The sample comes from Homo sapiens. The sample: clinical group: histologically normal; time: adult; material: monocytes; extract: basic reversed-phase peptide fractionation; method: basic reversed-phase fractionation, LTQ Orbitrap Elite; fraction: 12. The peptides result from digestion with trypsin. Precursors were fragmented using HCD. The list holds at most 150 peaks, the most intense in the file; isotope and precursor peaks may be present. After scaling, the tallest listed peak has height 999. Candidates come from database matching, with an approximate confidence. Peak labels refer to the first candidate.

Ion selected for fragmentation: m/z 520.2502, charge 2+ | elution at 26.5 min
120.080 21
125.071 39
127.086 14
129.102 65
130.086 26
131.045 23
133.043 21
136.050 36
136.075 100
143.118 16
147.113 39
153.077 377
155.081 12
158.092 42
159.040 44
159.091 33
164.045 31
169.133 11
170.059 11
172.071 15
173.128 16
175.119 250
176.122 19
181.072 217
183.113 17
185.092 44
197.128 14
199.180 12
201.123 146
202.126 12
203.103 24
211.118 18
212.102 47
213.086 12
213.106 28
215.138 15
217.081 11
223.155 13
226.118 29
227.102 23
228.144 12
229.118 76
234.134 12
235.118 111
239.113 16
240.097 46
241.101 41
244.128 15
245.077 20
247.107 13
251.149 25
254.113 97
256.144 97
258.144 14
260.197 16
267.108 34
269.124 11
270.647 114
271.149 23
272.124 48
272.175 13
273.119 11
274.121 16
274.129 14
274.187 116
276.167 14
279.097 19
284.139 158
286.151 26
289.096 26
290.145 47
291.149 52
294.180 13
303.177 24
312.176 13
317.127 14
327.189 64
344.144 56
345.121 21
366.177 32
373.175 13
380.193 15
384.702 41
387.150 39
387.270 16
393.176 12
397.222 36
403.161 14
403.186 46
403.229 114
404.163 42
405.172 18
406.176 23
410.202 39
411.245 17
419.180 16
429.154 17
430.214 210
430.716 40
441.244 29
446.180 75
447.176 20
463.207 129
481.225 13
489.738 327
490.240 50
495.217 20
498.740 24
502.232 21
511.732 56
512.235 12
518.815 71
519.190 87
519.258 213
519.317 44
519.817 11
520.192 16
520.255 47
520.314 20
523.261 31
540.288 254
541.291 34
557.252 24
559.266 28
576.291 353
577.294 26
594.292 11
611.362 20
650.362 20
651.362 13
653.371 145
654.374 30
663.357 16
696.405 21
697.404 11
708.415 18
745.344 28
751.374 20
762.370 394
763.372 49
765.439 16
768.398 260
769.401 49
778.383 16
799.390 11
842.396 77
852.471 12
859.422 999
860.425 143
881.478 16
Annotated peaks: 175.119 is y1 | 303.177 is y2 | 463.207 is y3 | 576.291 is y4 | 762.370 is y5 | 859.422 is y6 | 430.214 is y6(2+) | 181.072 is b1 | 158.092 is y1-17 | 286.151 is y2-17 | 446.180 is y3-17 | 559.266 is y4-17 | 745.344 is y5-17 | 373.175 is y5-17(2+) | 842.396 is y6-17 | 153.077 is a1 | 511.732 is prec-17(2+) | 256.144 is int. PW-28 | 274.121 is int. IC[Carbamidomethyl] | 284.139 is int. PW | 289.096 is int. C[Carbamidomethyl]Q | 397.222 is int. PWI | 557.252 is int. PWIC[Carbamidomethyl] | 133.043 is imm C(cam) | 159.091 is imm W | 176.122 is y1 iso1 | 430.716 is y6(2+) iso1 | 512.235 is prec-17(2+) iso1 | 577.294 is y4 iso1 | 763.372 is y5 iso1 | 860.425 is y6 iso1
Proposed sequence: [Carbamyl]-HPWIC[Carbamidomethyl]QR
Certainty: 0.99
Runners-up: none close
Modifications: carbamylation on the N-terminus and carbamidomethylation on C5
Backbone bonds with an ion: 6 of 6
Neutral mass: 1038.486 Da